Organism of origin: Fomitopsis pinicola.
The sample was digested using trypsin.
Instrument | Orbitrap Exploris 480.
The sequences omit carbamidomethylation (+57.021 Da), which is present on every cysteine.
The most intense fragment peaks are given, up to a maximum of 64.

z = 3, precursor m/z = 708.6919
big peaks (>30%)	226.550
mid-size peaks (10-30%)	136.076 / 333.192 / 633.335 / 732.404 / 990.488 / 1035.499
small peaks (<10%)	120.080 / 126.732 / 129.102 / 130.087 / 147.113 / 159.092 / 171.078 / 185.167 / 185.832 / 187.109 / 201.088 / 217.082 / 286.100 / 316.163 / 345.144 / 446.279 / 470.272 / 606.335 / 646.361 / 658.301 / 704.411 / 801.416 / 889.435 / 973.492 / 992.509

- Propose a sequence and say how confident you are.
  ARLEYVSTDVTDQEAIWK [very strong, 99%]

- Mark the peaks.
  129.102 [y_1-H2O], 130.087 [y_1-NH3], 136.076 [immonium Y], 147.113 [y_1], 159.092 [immonium W], 187.109 [int. VS], 201.088 [int. EA], 217.082 [int. TD], 316.163 [y_2-NH3], 333.192 [y_2], 446.279 [y_3], 470.272 [b_4], 633.335 [b_5], 646.361 [y_5], 704.411 [a_6], 732.404 [b_6], 889.435 [y_7], 990.488 [y_8], 1035.499 [b_9]

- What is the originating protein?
  NAD-binding protein (FOMPIDRAFT_1026770, S8EP34, Fomitopsis schrenkii), residues 100 to 117.